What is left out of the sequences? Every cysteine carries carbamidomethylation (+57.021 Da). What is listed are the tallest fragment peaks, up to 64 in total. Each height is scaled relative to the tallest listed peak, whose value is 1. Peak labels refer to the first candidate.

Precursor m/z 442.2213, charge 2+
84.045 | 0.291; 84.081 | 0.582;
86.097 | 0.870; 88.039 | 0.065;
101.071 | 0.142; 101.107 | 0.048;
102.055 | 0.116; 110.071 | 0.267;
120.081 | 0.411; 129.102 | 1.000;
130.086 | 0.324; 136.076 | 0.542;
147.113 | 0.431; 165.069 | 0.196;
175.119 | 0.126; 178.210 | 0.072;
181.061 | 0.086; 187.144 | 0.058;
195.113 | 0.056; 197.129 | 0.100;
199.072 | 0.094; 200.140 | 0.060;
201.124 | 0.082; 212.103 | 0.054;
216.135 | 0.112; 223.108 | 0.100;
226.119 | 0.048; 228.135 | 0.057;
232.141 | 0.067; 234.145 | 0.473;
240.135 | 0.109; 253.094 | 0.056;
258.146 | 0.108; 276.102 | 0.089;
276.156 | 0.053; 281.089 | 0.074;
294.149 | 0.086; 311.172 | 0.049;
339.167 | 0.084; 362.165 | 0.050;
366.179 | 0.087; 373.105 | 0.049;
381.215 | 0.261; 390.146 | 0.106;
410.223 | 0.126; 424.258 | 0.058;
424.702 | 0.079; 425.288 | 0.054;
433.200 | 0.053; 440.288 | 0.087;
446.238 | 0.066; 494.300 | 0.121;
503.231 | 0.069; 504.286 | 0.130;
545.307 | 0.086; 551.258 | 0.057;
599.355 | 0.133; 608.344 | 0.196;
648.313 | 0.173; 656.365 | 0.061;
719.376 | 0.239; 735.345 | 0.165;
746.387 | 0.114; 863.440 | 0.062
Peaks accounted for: 84.045 = Q-NH3 immonium | 84.081 = K-NH3 immonium | 86.097 = L/I immonium | 101.071 = Q immonium | 101.107 = K immonium | 120.081 = F immonium | 129.102 = y_1-H2O | 130.086 = y_1-NH3 | 147.113 = y_1 | 212.103 = b_2-CH4SO | 216.135 = y_2-H2O | 234.145 = y_2 | 276.102 = b_2 | 381.215 = y_3 | 390.146 = b_3 | 410.223 = precursor-CH4SO^2 | 494.300 = y_4 | 503.231 = b_4 | 608.344 = y_5 | 719.376 = y_6-NH3
Best hit: M[Oxidation]QNLFSK
Est. probability: 99%
Modifications: oxidation on M1 | Error: +1.3 ppm | Cleavages seen: 5 of 6

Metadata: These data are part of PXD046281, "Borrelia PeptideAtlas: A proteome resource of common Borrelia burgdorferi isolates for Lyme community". Source species: Borreliella burgdorferi.